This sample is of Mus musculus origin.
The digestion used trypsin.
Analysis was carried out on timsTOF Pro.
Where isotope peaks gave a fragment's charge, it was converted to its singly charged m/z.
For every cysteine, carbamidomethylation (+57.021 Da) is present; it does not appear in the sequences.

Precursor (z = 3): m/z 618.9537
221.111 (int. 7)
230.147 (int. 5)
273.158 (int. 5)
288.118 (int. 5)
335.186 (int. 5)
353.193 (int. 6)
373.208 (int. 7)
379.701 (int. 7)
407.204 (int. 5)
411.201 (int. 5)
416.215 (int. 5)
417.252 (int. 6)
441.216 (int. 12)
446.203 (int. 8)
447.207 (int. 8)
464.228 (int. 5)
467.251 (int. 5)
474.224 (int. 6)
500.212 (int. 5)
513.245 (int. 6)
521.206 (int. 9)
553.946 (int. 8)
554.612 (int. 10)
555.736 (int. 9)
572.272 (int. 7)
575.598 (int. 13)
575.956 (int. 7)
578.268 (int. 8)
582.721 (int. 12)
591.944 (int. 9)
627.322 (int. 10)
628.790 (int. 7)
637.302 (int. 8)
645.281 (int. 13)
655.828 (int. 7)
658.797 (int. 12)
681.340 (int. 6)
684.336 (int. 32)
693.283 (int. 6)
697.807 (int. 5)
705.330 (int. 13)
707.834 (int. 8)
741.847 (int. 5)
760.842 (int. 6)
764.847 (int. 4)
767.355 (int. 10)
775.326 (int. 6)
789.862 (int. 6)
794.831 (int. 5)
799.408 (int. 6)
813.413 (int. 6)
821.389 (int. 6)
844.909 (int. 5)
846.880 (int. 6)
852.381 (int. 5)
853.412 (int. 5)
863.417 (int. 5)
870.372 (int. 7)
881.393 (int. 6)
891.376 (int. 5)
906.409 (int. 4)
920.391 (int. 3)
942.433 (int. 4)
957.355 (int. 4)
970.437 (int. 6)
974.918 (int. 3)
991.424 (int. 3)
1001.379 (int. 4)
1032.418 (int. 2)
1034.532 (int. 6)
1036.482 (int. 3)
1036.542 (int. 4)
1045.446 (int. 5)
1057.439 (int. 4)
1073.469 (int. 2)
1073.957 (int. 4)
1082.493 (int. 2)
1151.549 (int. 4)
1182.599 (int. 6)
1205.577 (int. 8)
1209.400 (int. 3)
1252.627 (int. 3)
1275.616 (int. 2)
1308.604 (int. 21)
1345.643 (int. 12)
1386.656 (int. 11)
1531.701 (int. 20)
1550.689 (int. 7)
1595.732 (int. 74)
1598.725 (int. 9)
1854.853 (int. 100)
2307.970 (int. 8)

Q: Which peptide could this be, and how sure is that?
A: MKGETMDLQHGSVFM(ox)K
Confidence: near certain, 99%

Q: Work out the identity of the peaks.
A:
- p, 1854.853
- y14, 1595.732
- y6, 684.336
- y11, 1308.604
- y12²⁺, 705.330
- y3, 441.216
- y5, 627.322
- b13²⁺, 707.834
- b4, 446.203
- y3²⁺, 221.111
- y14-NH3²⁺, 789.862
- y7, 821.389
- y13-H2O²⁺, 760.842
- b7-H2O, 775.326
- int KGET, 416.215
- y7²⁺, 411.201
- int GET, 288.118
- y15-H2O²⁺, 853.412
- y2-CH4SO, 230.147
- b8, 906.409

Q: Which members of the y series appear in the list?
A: y3, y5, y6, y7, y11, y12 and y14.

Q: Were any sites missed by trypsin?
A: 1, on the C-terminal side of K2.